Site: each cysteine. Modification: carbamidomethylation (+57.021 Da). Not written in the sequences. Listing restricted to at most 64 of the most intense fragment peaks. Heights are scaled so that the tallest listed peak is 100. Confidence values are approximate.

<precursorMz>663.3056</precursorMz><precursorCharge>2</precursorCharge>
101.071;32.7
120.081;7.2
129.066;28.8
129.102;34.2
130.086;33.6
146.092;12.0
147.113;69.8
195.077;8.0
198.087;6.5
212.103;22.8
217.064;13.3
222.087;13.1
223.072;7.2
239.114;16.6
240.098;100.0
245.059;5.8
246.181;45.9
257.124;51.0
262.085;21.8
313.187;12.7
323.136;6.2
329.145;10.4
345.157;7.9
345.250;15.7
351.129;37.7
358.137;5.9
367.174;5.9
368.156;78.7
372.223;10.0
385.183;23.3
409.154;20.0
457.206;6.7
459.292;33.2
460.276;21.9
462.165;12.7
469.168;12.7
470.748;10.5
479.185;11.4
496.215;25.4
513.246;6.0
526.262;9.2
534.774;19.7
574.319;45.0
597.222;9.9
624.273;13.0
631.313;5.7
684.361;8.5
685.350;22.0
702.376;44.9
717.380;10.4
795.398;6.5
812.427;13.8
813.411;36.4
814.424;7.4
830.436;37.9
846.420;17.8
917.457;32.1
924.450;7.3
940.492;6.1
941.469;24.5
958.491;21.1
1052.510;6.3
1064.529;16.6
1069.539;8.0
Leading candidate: M(ox)NFAEEEPSKK
P(correct): 0.99
Runners-up: -
Mods: oxidation on M1 | Error: -0.2 ppm | Share of listed intensity explained: 25% | Protein match: Glutamyl aminopeptidase (Enpep, P16406) | Location: 1-11 | Precursor neutral mass: 1324.597 Da
Fragment ions: y1 (147.113); y4 (459.292); y6 (717.380); y7 (846.420); y8 (917.457); y9 (1064.529); b2 (262.085); b3 (409.154); y1-H2O (129.102); y1-NH3 (130.086); b2-CH4SO (198.087); b2-NH3 (245.059); b3-CH4SO (345.157); internal PSK (313.187); immonium F (120.081)

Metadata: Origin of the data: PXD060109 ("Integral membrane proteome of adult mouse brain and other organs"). Taxon: Mus musculus. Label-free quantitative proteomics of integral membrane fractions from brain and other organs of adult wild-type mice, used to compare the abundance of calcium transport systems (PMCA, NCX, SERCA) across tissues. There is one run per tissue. enzyme=trypsin.